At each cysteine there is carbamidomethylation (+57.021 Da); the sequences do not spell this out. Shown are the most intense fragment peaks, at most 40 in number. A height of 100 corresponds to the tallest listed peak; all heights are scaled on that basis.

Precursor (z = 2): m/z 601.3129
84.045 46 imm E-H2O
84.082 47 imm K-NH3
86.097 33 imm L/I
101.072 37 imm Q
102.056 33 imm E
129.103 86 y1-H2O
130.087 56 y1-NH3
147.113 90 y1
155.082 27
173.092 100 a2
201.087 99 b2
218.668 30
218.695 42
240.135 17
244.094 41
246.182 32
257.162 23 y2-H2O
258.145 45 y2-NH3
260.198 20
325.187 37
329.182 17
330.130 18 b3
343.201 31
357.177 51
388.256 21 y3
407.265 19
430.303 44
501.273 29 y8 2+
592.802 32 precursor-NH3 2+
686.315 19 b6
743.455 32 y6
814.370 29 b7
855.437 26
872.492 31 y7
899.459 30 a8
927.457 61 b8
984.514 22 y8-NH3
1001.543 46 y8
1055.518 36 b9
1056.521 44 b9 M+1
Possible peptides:
* AEEEARQLQK	99%
PTMs: none
Chemical formula: C49H84N16O19
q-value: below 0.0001
Observed mass: 1200.611 Da

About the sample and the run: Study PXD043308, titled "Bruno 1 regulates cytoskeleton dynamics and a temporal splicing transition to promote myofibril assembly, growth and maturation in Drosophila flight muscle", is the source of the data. Source species: Drosophila melanogaster. Experimental condition: material: flight muscle. Cleavage enzyme: trypsin. Peptides were fragmented with HCD and the spectra were recorded on Q Exactive HF.